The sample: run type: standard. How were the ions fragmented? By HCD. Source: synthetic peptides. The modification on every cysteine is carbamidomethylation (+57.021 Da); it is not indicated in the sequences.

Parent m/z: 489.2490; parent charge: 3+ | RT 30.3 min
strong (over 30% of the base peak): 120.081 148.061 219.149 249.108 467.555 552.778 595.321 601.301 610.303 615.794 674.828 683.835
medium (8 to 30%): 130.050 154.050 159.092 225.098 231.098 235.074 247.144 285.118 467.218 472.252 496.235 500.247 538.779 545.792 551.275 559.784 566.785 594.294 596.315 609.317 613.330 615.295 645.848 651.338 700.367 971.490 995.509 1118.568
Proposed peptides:
#1 VFSHYNKDLLTE, probability 0.99
Modified residues: none | Elemental formula: C67H100N16O21 | Calculated monoisotopic mass: 1464.7249 Da | Explained intensity: 62% | Bond coverage: 8 of 11 | Residues whose order the peaks leave open: Y5-D8
Ion assignments:
| m/z | ion |
|---|---|
| 120.081 | imm F |
| 130.050 | y1-H2O |
| 148.061 | y1 |
| 219.149 | a2 |
| 225.098 | SH internal |
| 231.098 | y2-H2O |
| 247.144 | b2 |
| 249.108 | y2 |
| 496.235 | b8(2+) |
| 552.778 | b9(2+) |
| 566.785 | y9(2+) |
| 601.301 | y10-H2O(2+) |
| 609.317 | b10(2+) |
| 610.303 | y10(2+) |
| 674.828 | y11-H2O(2+) |
| 683.835 | y11(2+) |
| 995.509 | y8 |